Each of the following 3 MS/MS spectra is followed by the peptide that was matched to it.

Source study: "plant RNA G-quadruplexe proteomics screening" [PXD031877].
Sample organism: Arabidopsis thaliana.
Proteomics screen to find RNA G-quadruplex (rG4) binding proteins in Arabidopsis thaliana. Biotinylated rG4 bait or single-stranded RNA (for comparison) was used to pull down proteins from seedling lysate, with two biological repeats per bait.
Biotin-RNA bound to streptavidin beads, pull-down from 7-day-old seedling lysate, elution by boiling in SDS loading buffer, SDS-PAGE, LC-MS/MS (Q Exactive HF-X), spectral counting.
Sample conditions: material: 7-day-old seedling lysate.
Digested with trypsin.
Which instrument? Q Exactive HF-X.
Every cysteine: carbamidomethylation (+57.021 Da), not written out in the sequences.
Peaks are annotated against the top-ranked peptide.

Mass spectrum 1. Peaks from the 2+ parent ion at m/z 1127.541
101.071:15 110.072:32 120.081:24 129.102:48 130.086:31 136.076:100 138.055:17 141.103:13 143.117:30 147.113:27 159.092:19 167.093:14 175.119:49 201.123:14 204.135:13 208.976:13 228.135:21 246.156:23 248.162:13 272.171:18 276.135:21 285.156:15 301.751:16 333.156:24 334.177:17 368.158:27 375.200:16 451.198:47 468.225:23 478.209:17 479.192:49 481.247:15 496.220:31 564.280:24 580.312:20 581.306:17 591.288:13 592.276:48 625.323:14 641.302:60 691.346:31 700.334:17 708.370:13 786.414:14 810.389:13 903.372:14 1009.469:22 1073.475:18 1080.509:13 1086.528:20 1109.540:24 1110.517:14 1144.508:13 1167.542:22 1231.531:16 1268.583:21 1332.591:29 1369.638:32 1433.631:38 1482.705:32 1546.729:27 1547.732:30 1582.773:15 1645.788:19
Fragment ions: 175.119: y1, 246.156: y2, 375.200: y3, 641.302: y5, 903.372: y7, 1073.475: y9, 1144.508: y10, 1231.531: y11, 1332.591: y12, 1433.631: y13, 1546.729: y14, 1645.788: y15, 276.135: b2, 333.156: b3, 496.220: b4, 708.370: b6, 1009.469: y9-64, 1080.509: y10-64, 1167.542: y11-64, 1268.583: y12-64, 1369.638: y13-64, 478.209: b4-18, 479.192: b4-17, 591.288: b5-18, 592.276: b5-17, 691.346: b6-17, 101.071: a1, 468.225: a4, 334.177: internal-GYI, 481.247: internal-FGYI, 110.072: imm. H, 120.081: imm. F, 136.076: imm. Y, 1547.732: y14 iso1
Assignment: QFGYIVLTTSAGIM[Oxidation]DHEEAR [0.99]

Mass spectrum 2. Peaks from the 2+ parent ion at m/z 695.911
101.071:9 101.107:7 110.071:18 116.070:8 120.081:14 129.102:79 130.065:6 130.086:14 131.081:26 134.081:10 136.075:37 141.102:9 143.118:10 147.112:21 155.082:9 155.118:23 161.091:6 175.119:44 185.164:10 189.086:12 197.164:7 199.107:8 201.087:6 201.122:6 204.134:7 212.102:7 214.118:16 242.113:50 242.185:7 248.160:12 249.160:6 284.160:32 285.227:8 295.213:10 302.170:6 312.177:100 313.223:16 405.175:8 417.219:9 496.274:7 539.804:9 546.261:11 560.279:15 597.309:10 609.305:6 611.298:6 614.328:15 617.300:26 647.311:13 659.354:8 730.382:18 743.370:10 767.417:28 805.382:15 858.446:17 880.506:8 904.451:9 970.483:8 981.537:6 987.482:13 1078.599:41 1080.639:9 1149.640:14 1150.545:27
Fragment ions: 175.119: y1, 312.177: y2, 597.309: y5, 767.417: y7, 880.506: y8, 981.537: y9, 1078.599: y10, 539.804: y10(2+), 1149.640: y11, 242.185: b2, 313.223: b3, 295.213: b3-18, 101.107: a1, 285.227: a3, 110.071: imm. H
Assignment: KLAPTIGIAVDHR [0.99]

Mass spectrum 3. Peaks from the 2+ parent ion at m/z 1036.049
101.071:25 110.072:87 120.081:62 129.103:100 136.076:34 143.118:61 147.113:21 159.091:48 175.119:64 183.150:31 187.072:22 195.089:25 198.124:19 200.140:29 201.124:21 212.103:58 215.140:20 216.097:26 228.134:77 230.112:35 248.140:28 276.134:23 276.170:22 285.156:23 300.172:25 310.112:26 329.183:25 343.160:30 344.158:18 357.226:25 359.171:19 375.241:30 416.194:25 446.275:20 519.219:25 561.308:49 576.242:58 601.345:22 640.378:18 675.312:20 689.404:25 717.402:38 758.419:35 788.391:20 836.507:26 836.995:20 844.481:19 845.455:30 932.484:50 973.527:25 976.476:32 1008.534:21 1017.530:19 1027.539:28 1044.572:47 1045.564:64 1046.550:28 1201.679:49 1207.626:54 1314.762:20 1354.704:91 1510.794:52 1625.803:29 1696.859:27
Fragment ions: 175.119: y1, 844.481: y7, 973.527: y8, 1044.572: y9, 1207.626: y10, 1354.704: y11, 1510.794: y13, 1625.803: y14, 1696.859: y15, 276.170: b2, 375.241: b3, 446.275: b4, 561.308: b5, 717.402: b7, 1027.539: b9, 357.226: b3-18, 689.404: a7, 343.160: internal-NEV, 120.081: imm. F, 136.076: imm. Y
Assignment: KFVADGVFYAELNEVLTR [0.99]